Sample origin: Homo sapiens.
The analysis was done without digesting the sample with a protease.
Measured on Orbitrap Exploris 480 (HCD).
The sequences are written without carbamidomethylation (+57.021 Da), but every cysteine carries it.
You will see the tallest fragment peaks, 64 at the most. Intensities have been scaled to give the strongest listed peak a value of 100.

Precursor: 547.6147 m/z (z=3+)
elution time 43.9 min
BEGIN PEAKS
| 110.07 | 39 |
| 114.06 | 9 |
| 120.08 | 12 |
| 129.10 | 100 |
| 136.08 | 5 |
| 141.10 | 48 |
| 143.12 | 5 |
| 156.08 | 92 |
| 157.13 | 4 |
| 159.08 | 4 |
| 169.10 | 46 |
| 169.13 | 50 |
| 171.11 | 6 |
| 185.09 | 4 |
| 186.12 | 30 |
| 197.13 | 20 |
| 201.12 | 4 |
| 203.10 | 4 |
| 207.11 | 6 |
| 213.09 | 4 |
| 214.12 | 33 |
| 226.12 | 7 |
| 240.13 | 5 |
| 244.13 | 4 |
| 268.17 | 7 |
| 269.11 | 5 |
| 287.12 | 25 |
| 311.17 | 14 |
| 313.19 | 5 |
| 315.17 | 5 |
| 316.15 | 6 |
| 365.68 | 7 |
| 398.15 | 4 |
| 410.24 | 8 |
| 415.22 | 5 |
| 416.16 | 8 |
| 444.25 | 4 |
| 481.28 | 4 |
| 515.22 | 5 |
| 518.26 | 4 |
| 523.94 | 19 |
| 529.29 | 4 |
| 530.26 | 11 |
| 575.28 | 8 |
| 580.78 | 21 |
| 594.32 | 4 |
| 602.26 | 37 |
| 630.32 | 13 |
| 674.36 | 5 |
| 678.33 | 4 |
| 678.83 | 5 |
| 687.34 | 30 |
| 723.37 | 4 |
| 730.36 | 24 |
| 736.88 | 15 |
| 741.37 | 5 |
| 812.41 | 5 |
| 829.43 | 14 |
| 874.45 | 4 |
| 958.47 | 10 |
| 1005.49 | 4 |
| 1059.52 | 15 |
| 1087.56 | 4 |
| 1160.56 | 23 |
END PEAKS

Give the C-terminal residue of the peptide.
Histidine, i.e. H.

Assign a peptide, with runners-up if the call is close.
APVNVTTEVKSVEMH
Chance of being right: 99%

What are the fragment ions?
156.08 = y1, 287.12 = y2, 416.16 = y3, 515.22 = y4, 602.26 = y5, 730.36 = y6, 365.68 = y6 2+, 829.43 = y7, 415.22 = y7 2+, 958.47 = y8, 1059.52 = y9, 530.26 = y9 2+, 1160.56 = y10, 580.78 = y10 2+, 630.32 = y11 2+, 687.34 = y12 2+, 736.88 = y13 2+, 523.94 = y14 3+, 169.10 = b2, 268.17 = b3, 481.28 = b5, 812.41 = b8, 269.11 = y2-H2O, 398.15 = y3-H2O, 678.33 = y12-H2O 2+, 678.83 = y12-NH3 2+, 141.10 = a2, 169.13 = internal PV-CO, 185.09 = internal TT-H2O, 186.12 = internal VN-CO, 197.13 = internal PV, 201.12 = internal VT, 203.10 = internal TT, 214.12 = internal VN, 311.17 = internal PVN, 313.19 = internal VNV, 315.17 = internal NVT, 316.15 = internal SVE, 410.24 = internal PVNV, 444.25 = internal EVKS, 110.07 = imm H